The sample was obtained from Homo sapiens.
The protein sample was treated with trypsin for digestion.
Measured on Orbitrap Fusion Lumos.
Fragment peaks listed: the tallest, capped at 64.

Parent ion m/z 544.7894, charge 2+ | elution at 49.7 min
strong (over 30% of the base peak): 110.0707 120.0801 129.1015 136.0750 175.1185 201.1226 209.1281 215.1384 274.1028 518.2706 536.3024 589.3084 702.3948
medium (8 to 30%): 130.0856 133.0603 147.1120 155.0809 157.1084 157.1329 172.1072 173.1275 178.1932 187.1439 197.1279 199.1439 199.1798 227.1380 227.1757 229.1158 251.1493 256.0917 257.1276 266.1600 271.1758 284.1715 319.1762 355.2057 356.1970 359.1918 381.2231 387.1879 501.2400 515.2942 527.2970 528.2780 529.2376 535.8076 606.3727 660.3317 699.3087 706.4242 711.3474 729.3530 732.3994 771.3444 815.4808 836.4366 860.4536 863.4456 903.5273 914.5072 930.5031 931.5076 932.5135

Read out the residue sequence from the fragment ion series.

The precursor ion at m/z 544.7894 carries charge 2+, so its neutral mass is 1087.564 Da.

y series, C-terminal residue first, counted from water plus a proton (19.018):
y1 147.1120: +128.0942 = K
y2 284.1715: +137.0595 = H
y3 355.2057: +71.0342 = A
y5 589.3084: +234.1027 = possibly A + Y, or F + S, or H + P
y6 702.3948: +113.0864 = L/I
y7 815.4808: +113.0860 = L/I
y8 930.5031: +115.0223 = D
Gap between the last y ion and the whole peptide (MH+): 158.07 = possibly A + S, or G + T

The b ions, taken from the N-terminus, build up from a proton (1.007):
b 274.1028: +273.0955 = possibly C(+57.02) + L/I, or S + W
b 387.1879: +113.0851 = L/I

That gives <gap 158.07>DLL<gap 234.1027>AHK; these steps do not settle the rest. Leu and Ile weigh the same, so both are written L.

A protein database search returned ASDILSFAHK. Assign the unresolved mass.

- AS: calculated 158.069, observed 158.07
- SF: calculated 234.100, observed 234.1027
The peptide's calculated mass is 1087.566 Da.

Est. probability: 0.99
Explained peaks: 110.0707 [immonium H] | 120.0801 [immonium F] | 129.1015 [y1-18] | 130.0856 [y1-17] | 147.1120 [y1] | 256.0917 [b3-18] | 266.1600 [y2-18] | 274.1028 [b3] | 284.1715 [y2] | 355.2057 [y3] | 359.1918 [a4] | 387.1879 [b4] | 589.3084 [y5] | 702.3948 [y6] | 815.4808 [y7] | 930.5031 [y8] | 931.5076 [y8+i]